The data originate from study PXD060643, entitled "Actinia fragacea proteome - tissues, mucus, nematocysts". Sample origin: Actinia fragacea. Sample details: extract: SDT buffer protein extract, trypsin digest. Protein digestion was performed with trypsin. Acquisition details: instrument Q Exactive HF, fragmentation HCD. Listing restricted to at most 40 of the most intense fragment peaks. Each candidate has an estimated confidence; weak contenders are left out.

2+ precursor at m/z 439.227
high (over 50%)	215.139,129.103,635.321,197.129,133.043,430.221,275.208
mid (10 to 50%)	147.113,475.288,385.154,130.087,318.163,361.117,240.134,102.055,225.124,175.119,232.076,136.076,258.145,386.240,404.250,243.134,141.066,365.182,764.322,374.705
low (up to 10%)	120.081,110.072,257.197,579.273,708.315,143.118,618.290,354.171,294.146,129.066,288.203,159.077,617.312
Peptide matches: {"ELC[+57.0215]AEKK": 0.99}
Mods: carbamidomethylation on C3 | Formula: C36H64N10O13S | Calculated monoisotopic mass: 876.4375 Da | Share of listed intensity explained: 79% | Backbone bonds with an ion: 6 of 6 | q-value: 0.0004 | Neutral mass: 876.439 Da | Order taken from the database: none
Fragment ions: 102.055: a(1) | 129.103: y(1)-18 | 130.087: y(1)-17 | 133.043: immonium C(cam) | 147.113: y(1) | 215.139: a(2) | 225.124: b(2)-18 | 232.076: C[+57.0215]A internal | 240.134: EK-18 internal | 243.134: b(2) | 257.197: y(2)-18 | 258.145: EK internal | 275.208: y(2) | 318.163: y(5)^2+ | 361.117: C[+57.0215]AE internal | 374.705: y(6)^2+ | 385.154: b(3)-18 | 386.240: y(3)-18 | 404.250: y(3) | 430.221: prec-18^2+ | 475.288: y(4) | 617.312: y(5)-18 | 618.290: y(5)-17 | 635.321: y(5)